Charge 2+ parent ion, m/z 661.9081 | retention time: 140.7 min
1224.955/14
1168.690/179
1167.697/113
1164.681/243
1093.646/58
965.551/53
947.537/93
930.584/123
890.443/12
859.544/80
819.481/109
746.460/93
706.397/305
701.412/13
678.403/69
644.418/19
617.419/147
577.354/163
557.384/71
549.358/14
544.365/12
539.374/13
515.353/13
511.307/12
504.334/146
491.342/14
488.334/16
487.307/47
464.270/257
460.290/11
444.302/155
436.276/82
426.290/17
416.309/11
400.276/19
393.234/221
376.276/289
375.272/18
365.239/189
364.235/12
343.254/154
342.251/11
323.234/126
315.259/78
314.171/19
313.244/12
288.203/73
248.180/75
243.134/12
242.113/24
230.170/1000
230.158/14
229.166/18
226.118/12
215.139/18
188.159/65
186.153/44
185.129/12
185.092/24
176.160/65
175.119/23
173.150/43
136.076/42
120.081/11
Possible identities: {"(tmt)-YALELQK(tmt)": 0.99}
Elemental formula: C56[13C]8H105N11[15N]2O16
Mass error: +0.4 ppm
Explained intensity: 64%
Bond coverage: 6 of 6
Species: Homo sapiens
Precursor neutral mass: 1321.802 Da
Stretches of unproven order: none
Fragment annotation: tag ion (230.170); b4+ (706.397); y1+ (376.276); b2+ (464.270); b1+ (393.234); a1+ (365.239); b3+ (577.354); y3+ (617.419); y2+ (504.334); y6+ (930.584); b5+ (819.481); b6+ (947.537); y4+ (746.460); a2+ (436.276); y5+ (859.544); a4+ (678.403); y2-NH3+ (487.307); imm(Y) (136.076); ALE internal (314.171); LE-CO internal (215.139); a3+ (549.358); AL internal (185.129); LE internal (243.134)

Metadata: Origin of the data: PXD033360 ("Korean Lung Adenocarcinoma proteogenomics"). In terms of species, the sample is from Homo sapiens. Conditions of this sample: material: lung tissue; clinical group: never-smoker lung adenocarcinoma without EGFR or ALK alteration; extract: tryptic peptides, high-pH reversed-phase fraction, global proteome; fraction: 9. Protease for the digest: trypsin. Fragmentation: HCD; instrument: Q Exactive.